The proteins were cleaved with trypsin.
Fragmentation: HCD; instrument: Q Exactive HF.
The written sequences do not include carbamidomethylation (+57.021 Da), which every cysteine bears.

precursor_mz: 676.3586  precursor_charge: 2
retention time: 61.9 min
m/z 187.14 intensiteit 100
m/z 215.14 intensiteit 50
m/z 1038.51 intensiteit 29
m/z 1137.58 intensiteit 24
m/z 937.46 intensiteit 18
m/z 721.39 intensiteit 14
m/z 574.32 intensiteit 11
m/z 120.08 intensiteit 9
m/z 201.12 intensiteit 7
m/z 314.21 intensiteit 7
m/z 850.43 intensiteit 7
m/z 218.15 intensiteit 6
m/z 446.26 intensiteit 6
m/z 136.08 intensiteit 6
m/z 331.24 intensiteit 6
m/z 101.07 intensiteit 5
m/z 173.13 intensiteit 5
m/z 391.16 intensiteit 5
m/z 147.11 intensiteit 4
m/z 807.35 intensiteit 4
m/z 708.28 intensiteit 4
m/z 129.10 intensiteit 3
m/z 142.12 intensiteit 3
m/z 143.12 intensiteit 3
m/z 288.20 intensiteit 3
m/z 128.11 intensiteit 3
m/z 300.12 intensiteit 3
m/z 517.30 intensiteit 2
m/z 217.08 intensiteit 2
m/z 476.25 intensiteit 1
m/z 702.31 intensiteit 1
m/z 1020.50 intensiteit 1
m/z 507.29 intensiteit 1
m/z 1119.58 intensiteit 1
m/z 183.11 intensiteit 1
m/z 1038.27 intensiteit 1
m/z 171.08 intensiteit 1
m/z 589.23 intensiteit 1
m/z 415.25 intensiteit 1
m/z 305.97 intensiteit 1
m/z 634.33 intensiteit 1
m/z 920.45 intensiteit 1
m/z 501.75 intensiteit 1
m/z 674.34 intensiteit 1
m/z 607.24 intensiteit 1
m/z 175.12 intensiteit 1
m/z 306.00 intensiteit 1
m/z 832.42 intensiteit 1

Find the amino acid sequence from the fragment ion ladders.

Precursor record: m/z 676.3586 | charge 2+ | neutral mass 1350.703 Da.

Take water plus a proton (19.018) as the start and read the y series from the C-terminus:
y1 147.11: +128.09 = K
y2 218.15: +71.04 = A
y3 331.24: +113.09 = L/I
y4 446.26: +115.02 = D
y5 517.30: +71.04 = A
y6 574.32: +57.02 = G
y7 721.39: +147.07 = F
y8 850.43: +129.04 = E
y9 937.46: +87.03 = S
y10 1038.51: +101.05 = T
y11 1137.58: +99.07 = V
Subtracting the last y ion from MH+: 214.13 = maybe L/I + T; order not shown

The b series goes from the N-terminus, and its starting value is a proton (1.007):
b2 215.14: +214.13 = maybe L/I + T; order not shown
b3 314.21: +99.07 = V
b4 415.25: +101.04 = T

Reading, N- to C-terminus: [gap 214.13]VTSEFGADLAK (unresolved stretches are given as masses). Each L may be isoleucine.

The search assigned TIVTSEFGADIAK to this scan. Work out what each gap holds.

214.13: TI, 214.132 by calculation
The whole peptide comes to 1350.703 Da, against 1350.703 measured.

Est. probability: 99%
Fragment assignments: 187.14 = a2, 215.14 = b2, 1038.51 = y10, 1137.58 = y11, 937.46 = y9, 721.39 = y7, 574.32 = y6, 120.08 = immonium F, 201.12 = y2-NH3, 314.21 = b3, 850.43 = y8, 218.15 = y2, 446.26 = y4, 331.24 = y3, 391.16 = internal-FGAD, 147.11 = y1, 129.10 = y1-H2O, 517.30 = y5, 217.08 = internal-SE, 1020.50 = y10-H2O, 1119.58 = y11-H2O, 415.25 = b4, 832.42 = y8-H2O